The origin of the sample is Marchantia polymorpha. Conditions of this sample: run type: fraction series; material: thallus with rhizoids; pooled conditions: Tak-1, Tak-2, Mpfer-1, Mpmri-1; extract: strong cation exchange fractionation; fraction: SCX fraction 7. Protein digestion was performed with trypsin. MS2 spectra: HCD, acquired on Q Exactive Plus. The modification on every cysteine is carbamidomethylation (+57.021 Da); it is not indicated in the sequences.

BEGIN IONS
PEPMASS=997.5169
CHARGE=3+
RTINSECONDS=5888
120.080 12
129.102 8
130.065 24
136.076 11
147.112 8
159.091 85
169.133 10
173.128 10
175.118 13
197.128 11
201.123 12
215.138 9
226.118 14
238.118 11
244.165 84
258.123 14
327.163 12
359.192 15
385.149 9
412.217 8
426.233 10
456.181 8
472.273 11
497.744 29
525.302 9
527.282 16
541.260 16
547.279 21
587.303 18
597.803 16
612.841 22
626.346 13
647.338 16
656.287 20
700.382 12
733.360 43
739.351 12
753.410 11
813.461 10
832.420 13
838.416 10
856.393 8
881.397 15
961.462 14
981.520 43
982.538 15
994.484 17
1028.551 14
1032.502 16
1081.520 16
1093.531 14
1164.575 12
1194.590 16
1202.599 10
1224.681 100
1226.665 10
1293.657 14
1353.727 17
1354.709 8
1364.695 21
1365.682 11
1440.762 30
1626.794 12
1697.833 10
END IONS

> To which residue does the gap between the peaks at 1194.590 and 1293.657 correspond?
Gap: 99.067 | Match: valine (V) | Residue mass: 99.068

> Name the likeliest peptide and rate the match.
* VTPSAAVDDPQLVAWSEPVSQILDLDPK	0.99

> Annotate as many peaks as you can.
147.11 is y1, 244.17 is y2, 359.19 is y3, 472.27 is y4, 587.30 is y5, 700.38 is y6, 813.46 is y7, 1028.55 is y9, 1224.68 is y11, 612.84 is y11++, 1353.73 is y12, 1440.76 is y13, 1697.83 is y15, 201.12 is b2, 527.28 is b6, 626.35 is b7, 856.39 is b9, 1081.52 is b11, 1194.59 is b12, 1293.66 is b13, 1364.70 is b14, 129.10 is y1-H2O, 173.13 is a2, 169.13 is internal PV-CO, 197.13 is internal PV, 226.12 is internal PQ, 258.12 is internal AW, 327.16 is internal PSAA, 412.22 is internal PVSQ, 426.23 is internal PSAAV, 525.30 is internal PVSQI, 541.26 is internal PSAAVD, 159.09 is Imm-W

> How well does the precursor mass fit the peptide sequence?
Calculation gives m/z 997.5168, hence an error of +0.1 ppm.

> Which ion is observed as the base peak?
The m/z 1224.681 peak is y11, meaning the last 11 residues (PVSQILDLDPK), charge 1+.